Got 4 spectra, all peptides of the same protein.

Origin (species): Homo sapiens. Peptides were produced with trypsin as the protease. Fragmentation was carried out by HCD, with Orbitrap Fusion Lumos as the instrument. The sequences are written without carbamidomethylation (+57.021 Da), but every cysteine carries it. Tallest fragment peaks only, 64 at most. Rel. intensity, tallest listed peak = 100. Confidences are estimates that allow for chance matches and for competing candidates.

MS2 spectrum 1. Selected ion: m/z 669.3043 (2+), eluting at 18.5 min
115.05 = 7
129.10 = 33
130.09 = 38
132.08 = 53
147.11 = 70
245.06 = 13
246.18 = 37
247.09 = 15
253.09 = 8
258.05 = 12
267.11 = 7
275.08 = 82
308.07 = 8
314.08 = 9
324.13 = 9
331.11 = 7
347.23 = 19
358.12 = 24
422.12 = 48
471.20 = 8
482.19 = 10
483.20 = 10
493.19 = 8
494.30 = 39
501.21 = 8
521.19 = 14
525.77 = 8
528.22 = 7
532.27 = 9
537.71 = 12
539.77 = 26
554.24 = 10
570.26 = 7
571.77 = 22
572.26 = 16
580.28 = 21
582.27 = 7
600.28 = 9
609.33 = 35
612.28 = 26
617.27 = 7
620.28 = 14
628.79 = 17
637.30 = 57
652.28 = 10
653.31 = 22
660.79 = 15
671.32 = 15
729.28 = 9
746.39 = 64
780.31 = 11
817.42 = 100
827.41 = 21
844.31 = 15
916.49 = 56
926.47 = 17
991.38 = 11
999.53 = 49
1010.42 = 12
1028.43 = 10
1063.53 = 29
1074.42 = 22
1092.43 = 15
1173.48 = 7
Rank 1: NCM[Oxidation]VAHDFTVK
Chance of being right: 99%
Identified fragments: y1+ = 147.11, y2+ = 246.18, y3+ = 347.23, y4+ = 494.30, y5+ = 609.33, y6+ = 746.39, y7+ = 817.42, y8+ = 916.49, y9+ = 1063.53, y9++ = 532.27, y10++ = 612.28, b2+ = 275.08, b3+ = 422.12, b4+ = 521.19, b6+ = 729.28, b7+ = 844.31, b8+ = 991.38, b9+ = 1092.43, y1-H2O+ = 129.10, y1-NH3+ = 130.09, y9-CH4SO+ = 999.53, y10-CH4SO++ = 580.28, b2-NH3+ = 258.05, b3-CH4SO+ = 358.12, b5-CH4SO+ = 528.22, b7-CH4SO+ = 780.31, b9-CH4SO+ = 1028.43, b9-H2O+ = 1074.42, b9-H2O++ = 537.71, b10-H2O+ = 1173.48, a2+ = 247.09, a4+ = 493.19, prec-CH4SO++ = 637.30, prec-NH3++ = 660.79, internal HD = 253.09, internal CM[Oxidation] = 308.07, internal AHD = 324.13, internal AHDF = 471.20, internal HDFT = 501.21

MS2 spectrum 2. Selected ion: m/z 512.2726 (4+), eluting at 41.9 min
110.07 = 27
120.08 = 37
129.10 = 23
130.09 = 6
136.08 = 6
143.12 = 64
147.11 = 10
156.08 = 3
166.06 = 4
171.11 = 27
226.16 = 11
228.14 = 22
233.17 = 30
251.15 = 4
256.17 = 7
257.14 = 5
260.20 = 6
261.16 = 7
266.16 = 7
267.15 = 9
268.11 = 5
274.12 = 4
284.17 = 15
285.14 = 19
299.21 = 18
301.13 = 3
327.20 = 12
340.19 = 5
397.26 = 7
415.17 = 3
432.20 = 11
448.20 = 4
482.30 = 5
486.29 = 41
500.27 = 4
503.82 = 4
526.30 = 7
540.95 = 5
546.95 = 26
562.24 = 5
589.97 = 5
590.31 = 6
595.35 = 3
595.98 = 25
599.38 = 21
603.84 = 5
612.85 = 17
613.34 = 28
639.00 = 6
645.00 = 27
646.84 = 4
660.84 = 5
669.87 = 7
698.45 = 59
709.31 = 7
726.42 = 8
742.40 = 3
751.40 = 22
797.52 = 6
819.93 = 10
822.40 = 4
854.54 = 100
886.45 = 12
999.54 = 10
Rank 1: LFFHYNPKLCLSEIHK
Chance of being right: 99%
Identified fragments: y1+ = 147.11, y2+ = 284.17, y3+ = 397.26, y4+ = 526.30, y5+ = 613.34, y6+ = 726.42, y7+ = 886.45, y8+ = 999.54, y8++ = 500.27, y10++ = 612.85, y11++ = 669.87, y12++ = 751.40, y13++ = 819.93, y13+++ = 546.95, y14+++ = 595.98, y15+++ = 645.00, b2+ = 261.16, b6+ = 822.40, b10++ = 660.84, y1-H2O+ = 129.10, y1-NH3+ = 130.09, y2-H2O+ = 266.16, y2-NH3+ = 267.15, y10-H2O++ = 603.84, y12-H2O++ = 742.40, a2+ = 233.17, internal PK = 226.16, internal IH = 251.15, internal FH-CO = 257.14, internal LC = 274.12, internal FH = 285.14, internal HY = 301.13, internal HYN = 415.17, internal FFH = 432.20, internal FHY = 448.20, internal FHYN = 562.24, imm. H = 110.07, imm. F = 120.08, imm. Y = 136.08

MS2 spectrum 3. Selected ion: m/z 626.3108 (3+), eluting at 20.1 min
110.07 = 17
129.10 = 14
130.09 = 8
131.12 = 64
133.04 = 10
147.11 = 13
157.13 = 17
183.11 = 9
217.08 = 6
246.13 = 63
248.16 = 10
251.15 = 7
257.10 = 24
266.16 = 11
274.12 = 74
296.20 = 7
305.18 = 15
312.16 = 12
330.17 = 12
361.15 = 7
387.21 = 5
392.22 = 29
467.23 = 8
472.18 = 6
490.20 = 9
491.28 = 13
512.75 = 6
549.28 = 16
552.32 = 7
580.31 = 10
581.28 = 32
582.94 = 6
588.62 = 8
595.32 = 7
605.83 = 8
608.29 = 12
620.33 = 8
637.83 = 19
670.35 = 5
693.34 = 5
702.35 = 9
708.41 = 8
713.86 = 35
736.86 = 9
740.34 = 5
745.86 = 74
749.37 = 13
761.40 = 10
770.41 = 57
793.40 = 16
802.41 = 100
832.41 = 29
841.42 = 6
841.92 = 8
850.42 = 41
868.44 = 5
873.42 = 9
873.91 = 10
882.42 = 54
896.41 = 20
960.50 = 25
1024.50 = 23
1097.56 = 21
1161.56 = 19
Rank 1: LCLSEIHKM[Oxidation]EEVSGTK
Chance of being right: 99%
Identified fragments: y1+ = 147.11, y2+ = 248.16, y3+ = 305.18, y4+ = 392.22, y5+ = 491.28, y6+ = 620.33, y7+ = 749.37, y8+ = 896.41, y9+ = 1024.50, y9++ = 512.75, y10+ = 1161.56, y10++ = 581.28, y11++ = 637.83, y12++ = 702.35, y13++ = 745.86, y14++ = 802.41, y15++ = 882.42, y15+++ = 588.62, b2+ = 274.12, b3+ = 387.21, y1-H2O+ = 129.10, y1-NH3+ = 130.09, y8-CH4SO+ = 832.41, y9-CH4SO+ = 960.50, y10-CH4SO+ = 1097.56, y10-CH4SO++ = 549.28, y11-CH4SO++ = 605.83, y12-CH4SO++ = 670.35, y12-H2O++ = 693.34, y13-CH4SO++ = 713.86, y13-H2O++ = 736.86, y14-CH4SO++ = 770.41, y14-H2O++ = 793.40, y15-CH4SO++ = 850.42, y15-H2O++ = 873.42, y15-NH3++ = 873.91, a2+ = 246.13, internal SE = 217.08, internal IH = 251.15, internal HK = 266.16, internal LSE-H2O = 312.16, internal LSE = 330.17, internal CLS = 361.15, internal SEIH = 467.23, internal CLSE = 490.20, imm. H = 110.07, imm. C(cam) = 133.04

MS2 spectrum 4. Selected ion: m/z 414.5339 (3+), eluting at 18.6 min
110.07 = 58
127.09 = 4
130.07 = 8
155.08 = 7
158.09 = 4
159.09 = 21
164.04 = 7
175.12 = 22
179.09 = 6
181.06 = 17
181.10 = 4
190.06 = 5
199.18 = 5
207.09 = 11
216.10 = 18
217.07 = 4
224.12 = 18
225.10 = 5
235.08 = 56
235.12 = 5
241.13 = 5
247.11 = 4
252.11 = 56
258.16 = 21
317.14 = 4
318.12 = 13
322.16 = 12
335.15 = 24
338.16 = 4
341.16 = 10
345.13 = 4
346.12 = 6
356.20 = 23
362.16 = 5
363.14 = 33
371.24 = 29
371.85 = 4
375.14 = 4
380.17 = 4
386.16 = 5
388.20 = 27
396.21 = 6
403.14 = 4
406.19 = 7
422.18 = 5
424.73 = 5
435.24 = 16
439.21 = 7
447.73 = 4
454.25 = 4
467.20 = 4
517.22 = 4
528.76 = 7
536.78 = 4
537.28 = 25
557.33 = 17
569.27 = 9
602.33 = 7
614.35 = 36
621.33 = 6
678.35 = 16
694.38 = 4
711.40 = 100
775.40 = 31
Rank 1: SQNHPGWLM[Oxidation]R
Chance of being right: 99%
Identified fragments: y1+ = 175.12, y2+ = 322.16, y3+ = 435.24, y4+ = 621.33, y5+ = 678.35, y6+ = 775.40, y6++ = 388.20, b2+ = 216.10, b4+ = 467.20, y1-NH3+ = 158.09, y2-CH4SO+ = 258.16, y3-CH4SO+ = 371.24, y4-CH4SO+ = 557.33, y5-CH4SO+ = 614.35, y6-CH4SO+ = 711.40, y6-CH4SO++ = 356.20, y9-NH3++ = 569.27, b4-H2O++ = 225.10, a4+ = 439.21, internal PGW = 341.16, internal QNH = 380.17, internal PGWL = 454.25, imm. H = 110.07, imm. W = 159.09

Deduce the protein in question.
Insulin receptor (INSR, P06213).

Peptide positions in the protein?
LFFHYNPKLCLSEIHK (453-468), LCLSEIHKMEEVSGTK (461-476), SQNHPGWLMR (572-581), NCMVAHDFTVK (1164-1174).

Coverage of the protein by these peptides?
Covered: 45 of 1382 residues = 3%.